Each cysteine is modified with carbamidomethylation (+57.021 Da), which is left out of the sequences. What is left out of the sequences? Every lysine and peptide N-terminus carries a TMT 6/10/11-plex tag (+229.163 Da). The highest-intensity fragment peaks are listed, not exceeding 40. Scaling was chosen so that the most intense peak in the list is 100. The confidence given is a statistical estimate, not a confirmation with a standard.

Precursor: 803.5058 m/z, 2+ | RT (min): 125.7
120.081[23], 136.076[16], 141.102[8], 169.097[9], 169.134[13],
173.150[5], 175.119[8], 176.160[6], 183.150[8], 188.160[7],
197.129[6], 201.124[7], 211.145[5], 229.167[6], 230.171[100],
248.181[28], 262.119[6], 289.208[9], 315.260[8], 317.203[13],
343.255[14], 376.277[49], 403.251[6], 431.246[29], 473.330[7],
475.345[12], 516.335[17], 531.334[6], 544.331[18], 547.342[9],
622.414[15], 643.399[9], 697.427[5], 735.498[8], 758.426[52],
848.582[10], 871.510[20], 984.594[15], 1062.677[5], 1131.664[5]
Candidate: SNIVDLLFVK, secure, 99%
Modifications: only the fixed ones; Chemical formula: C70[13C]8H130N14[15N]2O19; Share of listed intensity explained: 69%; Bond coverage: 9 of 9; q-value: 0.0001; Protein: Metal transporter CNNM2 (Cnnm2, Q3TWN3); Protein positions: 489-498; Taxon: Mus musculus; Measured neutral mass: 1604.997 Da; Order not fixed by the main ion series: none
Annotation:
ion	m/z
immonium F	120.08
intact tag	230.17
a1	289.21
b1	317.20
y1	376.28
a2	403.25
b2	431.25
y2	475.35
a3	516.34
b3	544.33
y3	622.41
b4	643.40
y4	735.50
b5	758.43
y5	848.58
b6	871.51
b7	984.59
y7	1062.68
b8	1131.66

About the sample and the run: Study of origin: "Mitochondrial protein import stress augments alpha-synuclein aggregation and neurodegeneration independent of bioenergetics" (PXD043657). Derived from Mus musculus. Sample conditions: material: spinal cord, Triton X-100 insoluble fraction; extract: 0.5% Triton X-100 insoluble fraction. Digest: trypsin. Spectra were acquired on Orbitrap Fusion Lumos.